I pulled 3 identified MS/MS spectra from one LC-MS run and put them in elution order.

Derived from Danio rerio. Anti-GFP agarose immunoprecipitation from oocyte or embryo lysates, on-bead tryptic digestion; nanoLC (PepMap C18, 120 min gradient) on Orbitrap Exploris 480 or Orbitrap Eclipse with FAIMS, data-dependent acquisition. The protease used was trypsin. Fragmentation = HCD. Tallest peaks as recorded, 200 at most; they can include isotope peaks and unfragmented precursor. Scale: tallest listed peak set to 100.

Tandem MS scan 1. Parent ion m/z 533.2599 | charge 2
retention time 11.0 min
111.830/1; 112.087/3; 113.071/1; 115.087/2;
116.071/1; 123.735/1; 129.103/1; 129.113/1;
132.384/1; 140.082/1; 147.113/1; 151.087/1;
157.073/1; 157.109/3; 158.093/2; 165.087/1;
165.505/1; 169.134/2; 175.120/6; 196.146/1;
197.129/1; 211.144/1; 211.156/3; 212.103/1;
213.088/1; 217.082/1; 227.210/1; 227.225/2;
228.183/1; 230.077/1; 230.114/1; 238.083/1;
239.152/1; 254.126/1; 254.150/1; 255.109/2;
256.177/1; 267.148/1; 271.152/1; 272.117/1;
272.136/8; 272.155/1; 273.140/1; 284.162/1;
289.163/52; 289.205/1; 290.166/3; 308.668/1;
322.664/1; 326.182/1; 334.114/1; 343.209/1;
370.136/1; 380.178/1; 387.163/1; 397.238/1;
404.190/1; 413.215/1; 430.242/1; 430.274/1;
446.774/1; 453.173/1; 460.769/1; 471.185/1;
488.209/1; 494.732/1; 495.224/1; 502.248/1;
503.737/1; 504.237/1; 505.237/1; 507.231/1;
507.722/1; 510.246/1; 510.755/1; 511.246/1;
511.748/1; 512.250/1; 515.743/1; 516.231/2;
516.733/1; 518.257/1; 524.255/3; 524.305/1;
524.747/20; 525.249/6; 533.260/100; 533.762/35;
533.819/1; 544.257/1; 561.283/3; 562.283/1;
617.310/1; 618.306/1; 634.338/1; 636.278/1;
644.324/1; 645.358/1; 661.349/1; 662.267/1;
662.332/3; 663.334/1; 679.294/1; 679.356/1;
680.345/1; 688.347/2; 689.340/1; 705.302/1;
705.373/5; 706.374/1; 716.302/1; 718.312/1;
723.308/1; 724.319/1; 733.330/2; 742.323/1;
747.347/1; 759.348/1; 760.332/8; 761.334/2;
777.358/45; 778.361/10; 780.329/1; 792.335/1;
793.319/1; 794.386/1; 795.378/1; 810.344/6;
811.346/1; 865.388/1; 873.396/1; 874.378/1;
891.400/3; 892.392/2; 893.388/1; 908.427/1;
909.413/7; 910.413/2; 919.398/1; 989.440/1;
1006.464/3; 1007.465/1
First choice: RVSSMTDNR
Certainty: 99%
Other contenders: none found
Precursor mass error: +1.8 ppm
Share of listed intensity explained: 85%
Ion assignments: 175.12 y1+; 289.16 y2+; 404.19 y3+; 505.24 y4+; 636.28 y5+; 723.31 y6+; 810.34 y7+; 909.41 y8+; 256.18 b2+; 343.21 b3+; 430.24 b4+; 561.28 b5+; 662.33 b6+; 777.36 b7+; 891.40 b8+; 157.11 y1-H2O+; 158.09 y1-NH3+; 271.15 y2-H2O+; 272.14 y2-NH3+; 387.16 y3-NH3+; 488.21 y4-NH3+; 705.30 y6-H2O+; 792.34 y7-H2O+; 793.32 y7-NH3+; 892.39 y8-NH3+; 239.15 b2-NH3+; 326.18 b3-NH3+; 413.22 b4-NH3+; 544.26 b5-NH3+; 644.32 b6-H2O+; 322.66 b6-H2O++; 759.35 b7-H2O+; 760.33 b7-NH3+; 380.18 b7-H2O++; 873.40 b8-H2O+; 874.38 b8-NH3+; 129.11 a1+; 228.18 a2+; 634.34 a6+; 524.26 parent-H2O++; 524.75 parent-NH3++; 533.26 parent++; 217.08 TD internal; 230.08 DN internal; 112.09 imm(R-NH3); 273.14 y2-NH3+ M+1; 290.17 y2+ M+1; 525.25 parent-NH3++ M+1; 533.76 parent++ M+1; 562.28 b5+ M+1; 663.33 b6+ M+1; 761.33 b7-NH3+ M+1; 778.36 b7+ M+1; 811.35 y7+ M+1; 893.39 y8-NH3+ M+1; 910.41 y8+ M+1

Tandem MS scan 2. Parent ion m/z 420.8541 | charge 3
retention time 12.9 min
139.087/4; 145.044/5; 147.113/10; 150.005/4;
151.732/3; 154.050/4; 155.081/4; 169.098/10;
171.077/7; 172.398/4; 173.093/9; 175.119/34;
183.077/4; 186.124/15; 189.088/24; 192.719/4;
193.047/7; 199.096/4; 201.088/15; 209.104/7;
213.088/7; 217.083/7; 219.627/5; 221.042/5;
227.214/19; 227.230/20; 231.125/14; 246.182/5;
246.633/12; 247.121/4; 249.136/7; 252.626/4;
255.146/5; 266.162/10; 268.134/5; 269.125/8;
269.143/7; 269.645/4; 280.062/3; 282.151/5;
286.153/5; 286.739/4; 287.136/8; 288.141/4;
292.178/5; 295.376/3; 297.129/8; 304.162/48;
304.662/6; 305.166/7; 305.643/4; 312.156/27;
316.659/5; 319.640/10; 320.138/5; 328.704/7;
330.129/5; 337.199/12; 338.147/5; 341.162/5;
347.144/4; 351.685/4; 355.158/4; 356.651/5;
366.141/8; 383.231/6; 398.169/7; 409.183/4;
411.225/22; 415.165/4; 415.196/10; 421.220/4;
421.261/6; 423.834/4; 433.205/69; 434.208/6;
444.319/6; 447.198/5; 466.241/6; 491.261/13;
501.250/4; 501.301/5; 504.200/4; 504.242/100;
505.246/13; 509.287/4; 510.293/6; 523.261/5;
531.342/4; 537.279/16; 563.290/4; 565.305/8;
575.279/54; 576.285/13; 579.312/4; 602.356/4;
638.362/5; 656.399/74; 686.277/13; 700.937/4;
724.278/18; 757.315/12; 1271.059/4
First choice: KHAEAC[+45.9877]AAEER
Certainty: 90%
Other contenders: none found
Ion assignments: 175.12 y1+; 304.16 y2+; 433.21 y3+; 504.24 y4+; 252.63 y4++; 575.28 y5+; 724.28 y6+; 266.16 b2+; 337.20 b3+; 466.24 b4+; 537.28 b5+; 269.14 b5++; 686.28 b6+; 757.32 b7+; 286.15 y2-H2O+; 287.14 y2-NH3+; 415.20 y3-H2O+; 249.14 b2-NH3+; 509.29 a5+; 173.09 AE-CO internal; 183.08 AE-H2O internal; 193.05 AC[+45.9877]-CO internal; 201.09 AE internal; 209.10 HA internal; 221.04 AC[+45.9877] internal; 320.14 HAE-H2O internal; 330.13 AEE internal; 338.15 HAE internal; 409.18 HAEA internal; 269.65 b5++ M+1; 305.17 y2+ M+1; 434.21 y3+ M+1; 505.25 y4+ M+1; 576.29 y5+ M+1

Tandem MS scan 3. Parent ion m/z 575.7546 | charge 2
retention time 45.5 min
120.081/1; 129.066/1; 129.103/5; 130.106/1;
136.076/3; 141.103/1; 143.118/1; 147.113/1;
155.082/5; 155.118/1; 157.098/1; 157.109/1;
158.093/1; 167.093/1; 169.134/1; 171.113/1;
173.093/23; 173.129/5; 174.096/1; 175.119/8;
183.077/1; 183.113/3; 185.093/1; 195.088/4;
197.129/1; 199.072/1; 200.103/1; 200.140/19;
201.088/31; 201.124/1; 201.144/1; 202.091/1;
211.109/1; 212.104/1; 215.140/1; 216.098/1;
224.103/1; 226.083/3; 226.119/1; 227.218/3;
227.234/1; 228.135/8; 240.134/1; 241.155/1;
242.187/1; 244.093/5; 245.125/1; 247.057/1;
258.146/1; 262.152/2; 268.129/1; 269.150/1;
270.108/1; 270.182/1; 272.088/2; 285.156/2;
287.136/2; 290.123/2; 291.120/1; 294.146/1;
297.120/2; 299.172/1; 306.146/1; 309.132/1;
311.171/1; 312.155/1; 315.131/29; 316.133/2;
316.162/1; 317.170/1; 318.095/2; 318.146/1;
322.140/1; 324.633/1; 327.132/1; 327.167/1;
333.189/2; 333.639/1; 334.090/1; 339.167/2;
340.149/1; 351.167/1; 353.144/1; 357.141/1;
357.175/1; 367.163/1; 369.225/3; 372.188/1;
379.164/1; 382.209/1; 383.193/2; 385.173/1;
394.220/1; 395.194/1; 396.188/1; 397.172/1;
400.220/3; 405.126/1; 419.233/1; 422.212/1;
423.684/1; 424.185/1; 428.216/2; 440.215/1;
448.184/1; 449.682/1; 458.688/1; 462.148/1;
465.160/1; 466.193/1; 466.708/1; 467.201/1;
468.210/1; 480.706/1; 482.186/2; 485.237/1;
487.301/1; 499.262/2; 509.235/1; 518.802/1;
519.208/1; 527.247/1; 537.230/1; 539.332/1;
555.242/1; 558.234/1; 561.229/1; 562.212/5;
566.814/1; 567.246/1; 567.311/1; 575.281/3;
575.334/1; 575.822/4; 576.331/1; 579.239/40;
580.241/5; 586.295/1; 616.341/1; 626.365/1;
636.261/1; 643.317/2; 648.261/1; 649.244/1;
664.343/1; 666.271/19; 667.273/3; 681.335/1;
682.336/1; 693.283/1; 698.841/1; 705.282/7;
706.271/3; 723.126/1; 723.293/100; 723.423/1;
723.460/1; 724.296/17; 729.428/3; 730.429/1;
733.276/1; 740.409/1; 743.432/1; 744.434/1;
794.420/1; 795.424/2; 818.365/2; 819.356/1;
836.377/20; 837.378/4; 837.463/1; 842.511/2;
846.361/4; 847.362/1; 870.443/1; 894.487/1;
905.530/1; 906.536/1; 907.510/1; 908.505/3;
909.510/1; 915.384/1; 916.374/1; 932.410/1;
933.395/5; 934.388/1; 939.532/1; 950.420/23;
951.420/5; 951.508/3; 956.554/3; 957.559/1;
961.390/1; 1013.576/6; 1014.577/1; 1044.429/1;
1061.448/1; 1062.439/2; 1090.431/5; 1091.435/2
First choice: AENLGSPC[+45.9877]ASR
Certainty: 90%
Other contenders: none found
Ion assignments: 175.12 y1+; 262.15 y2+; 333.19 y3+; 482.19 y4+; 579.24 y5+; 290.12 y5++; 666.27 y6+; 333.64 y6++; 723.29 y7+; 836.38 y8+; 950.42 y9+; 201.09 b2+; 315.13 b3+; 428.22 b4+; 485.24 b5+; 157.11 y1-H2O+; 158.09 y1-NH3+; 245.13 y2-NH3+; 316.16 y3-NH3+; 465.16 y4-NH3+; 561.23 y5-H2O+; 562.21 y5-NH3+; 648.26 y6-H2O+; 649.24 y6-NH3+; 324.63 y6-H2O++; 705.28 y7-H2O+; 706.27 y7-NH3+; 353.14 y7-H2O++; 818.37 y8-H2O+; 819.36 y8-NH3+; 932.41 y9-H2O+; 933.40 y9-NH3+; 466.71 y9-H2O++; 467.20 y9-NH3++; 1061.45 y10-H2O+; 1062.44 y10-NH3+; 183.08 b2-H2O+; 297.12 b3-H2O+; 468.21 b5-NH3+; 555.24 b6-NH3+; 173.09 a2+; 287.14 a3+; 400.22 a4+; 567.25 parent-NH3++; 143.12 LG-CO internal; 157.10 SP-CO internal; 171.11 LG internal; 185.09 SP internal; 200.14 NL-CO internal; 216.10 EN-CO internal; 226.08 EN-H2O internal; 228.14 NL internal; 240.13 LGS-H2O internal; 244.09 EN internal; 247.06 PC[+45.9877] internal; 258.15 LGS internal; 285.16 NLG internal; 318.10 PC[+45.9877]A internal; 334.09 SPC[+45.9877] internal; 339.17 ENL-H2O internal; 357.18 ENL internal; 372.19 NLGS internal; 405.13 SPC[+45.9877]A internal; 174.10 a2+ M+1; 201.14 NL-CO internal M+1; 202.09 b2+ M+1; 316.13 b3+ M+1; 580.24 y5+ M+1; 667.27 y6+ M+1; 724.30 y7+ M+1; 837.38 y8+ M+1; 951.42 y9+ M+1